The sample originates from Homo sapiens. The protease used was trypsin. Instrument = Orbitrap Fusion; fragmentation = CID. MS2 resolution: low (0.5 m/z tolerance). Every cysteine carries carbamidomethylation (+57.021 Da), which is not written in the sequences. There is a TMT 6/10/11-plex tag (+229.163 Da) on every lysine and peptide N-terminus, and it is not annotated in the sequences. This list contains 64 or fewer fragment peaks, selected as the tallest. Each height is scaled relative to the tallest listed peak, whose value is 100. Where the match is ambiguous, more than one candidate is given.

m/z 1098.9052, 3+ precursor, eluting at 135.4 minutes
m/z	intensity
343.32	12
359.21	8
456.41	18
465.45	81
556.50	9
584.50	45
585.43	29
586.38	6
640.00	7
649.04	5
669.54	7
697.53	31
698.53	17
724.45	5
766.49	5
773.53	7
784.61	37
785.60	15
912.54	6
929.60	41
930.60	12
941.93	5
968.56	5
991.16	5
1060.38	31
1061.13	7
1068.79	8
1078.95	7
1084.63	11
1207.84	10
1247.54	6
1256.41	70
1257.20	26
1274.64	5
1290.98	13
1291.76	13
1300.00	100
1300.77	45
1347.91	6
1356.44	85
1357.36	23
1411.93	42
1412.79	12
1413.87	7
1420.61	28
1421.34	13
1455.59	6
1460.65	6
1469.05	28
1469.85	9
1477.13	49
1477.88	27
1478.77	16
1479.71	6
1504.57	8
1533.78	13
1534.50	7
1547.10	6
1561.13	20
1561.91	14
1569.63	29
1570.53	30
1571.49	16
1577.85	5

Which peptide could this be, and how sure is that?
1. LLQISPSSGTTVTSVVGFSCDGMRPEAIR | almost certain

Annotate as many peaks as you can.
343.32 b1, 359.21 y3, 456.41 b2, 465.45 y8^2+, 556.50 a3, 584.50 b3, 585.43 y5, 586.38 y5 isotope, 669.54 a4, 697.53 b4, 698.53 b4 isotope, 724.45 y6-NH3, 766.49 b5-H2O, 784.61 b5, 785.60 b5 isotope, 912.54 y8-NH3, 929.60 y8, 930.60 y8 isotope, 968.56 b7, 991.16 y18^2+, 1207.84 y23^2+, 1256.41 y24^2+, 1274.64 y11-NH3, 1300.00 y25^2+, 1356.44 y26^2+, 1420.61 y27^2+, 1469.05 b26^2+, 1477.13 y28^2+, 1504.57 b27^2+, 1561.13 b28^2+, 1577.85 y14-NH3